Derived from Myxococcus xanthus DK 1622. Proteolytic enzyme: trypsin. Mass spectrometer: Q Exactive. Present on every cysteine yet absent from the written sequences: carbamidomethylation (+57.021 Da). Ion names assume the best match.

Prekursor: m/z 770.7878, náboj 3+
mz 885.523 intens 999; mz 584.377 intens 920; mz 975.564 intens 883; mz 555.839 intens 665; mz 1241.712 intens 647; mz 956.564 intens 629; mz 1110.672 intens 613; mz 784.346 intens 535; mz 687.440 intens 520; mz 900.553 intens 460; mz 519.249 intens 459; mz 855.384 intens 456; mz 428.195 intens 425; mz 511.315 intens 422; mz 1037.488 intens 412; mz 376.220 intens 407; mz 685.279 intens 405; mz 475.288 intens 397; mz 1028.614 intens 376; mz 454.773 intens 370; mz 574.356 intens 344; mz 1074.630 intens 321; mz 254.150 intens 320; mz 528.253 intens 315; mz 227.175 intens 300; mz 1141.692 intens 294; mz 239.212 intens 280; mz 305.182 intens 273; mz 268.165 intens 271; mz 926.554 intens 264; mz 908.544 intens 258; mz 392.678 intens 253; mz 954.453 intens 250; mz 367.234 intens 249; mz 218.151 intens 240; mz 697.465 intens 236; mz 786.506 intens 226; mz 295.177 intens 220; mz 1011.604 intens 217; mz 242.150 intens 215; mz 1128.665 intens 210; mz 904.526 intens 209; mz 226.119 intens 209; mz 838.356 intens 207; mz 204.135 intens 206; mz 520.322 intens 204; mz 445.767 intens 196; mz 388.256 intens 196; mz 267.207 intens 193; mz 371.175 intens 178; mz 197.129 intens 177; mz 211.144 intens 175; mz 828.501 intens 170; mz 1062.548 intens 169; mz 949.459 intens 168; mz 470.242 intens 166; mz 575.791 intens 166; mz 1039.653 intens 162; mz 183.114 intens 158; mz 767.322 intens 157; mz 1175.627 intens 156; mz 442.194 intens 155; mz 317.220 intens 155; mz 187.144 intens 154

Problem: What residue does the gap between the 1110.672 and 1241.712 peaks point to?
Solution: Subtraction gives 131.040, which matches the residue mass of methionine (M) (131.040).

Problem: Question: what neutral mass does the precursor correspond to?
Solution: Result 2309.342 Da; calc: (m/z − 1.00728) × 3.

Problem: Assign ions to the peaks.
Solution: 218.151 y2, 317.220 y3, 388.256 y4, 584.377 y6, 697.465 y7, 828.501 y8, 885.523 y9, 956.564 y10, 926.554 b8, 520.322 b9^2+, 1110.672 b10, 555.839 b10^2+, 1241.712 b11, 908.544 b8-18, 454.773 b8-18^2+, 511.315 b9-18^2+, 242.150 internal-IAG, 268.165 internal-PVA, 367.234 internal-PVAV

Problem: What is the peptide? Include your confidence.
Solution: LRPILMTTIAMIAGMIPVAVAK (prob. 99%)

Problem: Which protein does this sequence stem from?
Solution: RND transporter, hydrophobe/amphiphile efflux-1 (HAE1) family (MXAN_2967, Q1D847), residues 946 to 967.